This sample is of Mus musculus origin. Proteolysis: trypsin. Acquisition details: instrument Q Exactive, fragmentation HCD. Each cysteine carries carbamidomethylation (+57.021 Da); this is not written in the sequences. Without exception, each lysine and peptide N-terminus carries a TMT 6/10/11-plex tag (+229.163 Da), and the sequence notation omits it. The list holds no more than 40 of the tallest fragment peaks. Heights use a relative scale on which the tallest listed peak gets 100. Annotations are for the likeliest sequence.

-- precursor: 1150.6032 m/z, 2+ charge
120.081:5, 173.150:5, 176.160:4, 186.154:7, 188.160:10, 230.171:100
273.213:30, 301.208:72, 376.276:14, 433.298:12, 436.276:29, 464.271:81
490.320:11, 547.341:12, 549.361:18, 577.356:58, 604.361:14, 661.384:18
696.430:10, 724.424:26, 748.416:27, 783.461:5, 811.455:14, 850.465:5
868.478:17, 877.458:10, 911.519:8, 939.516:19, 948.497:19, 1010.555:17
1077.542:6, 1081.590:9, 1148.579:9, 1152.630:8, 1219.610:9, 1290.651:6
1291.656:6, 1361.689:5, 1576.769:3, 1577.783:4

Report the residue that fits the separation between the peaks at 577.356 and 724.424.
The interval measures 147.068 and matches phenylalanine (F), residue mass 147.068.

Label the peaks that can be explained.
y1	376.276
y2	433.298
y3	490.320
y4	547.341
y5	604.361
y6	661.384
y7	748.416
y8	877.458
y9	948.497
y10	1077.542
y11	1148.579
y12	1219.610
y13	1290.651
y14	1361.689
y17	1576.769
b1	301.208
b2	464.271
b3	577.356
b4	724.424
b5	811.455
b6	868.478
b7	939.516
b8	1010.555
b9	1081.590
b10	1152.630
b6-H2O	850.465
a1	273.213
a2	436.276
a3	549.361
a4	696.430
a5	783.461
a7	911.519
Imm-F	120.081
tag ion	230.171
y13 isotope	1291.656
y17 isotope	1577.783

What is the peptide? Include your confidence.
AYLFSGAAAAAEAESGGGGGK
Probability correct: 0.99
Close rivals: none in contention

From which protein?
Myosin-1 (Myh1, Q5SX40), residues 621 to 641.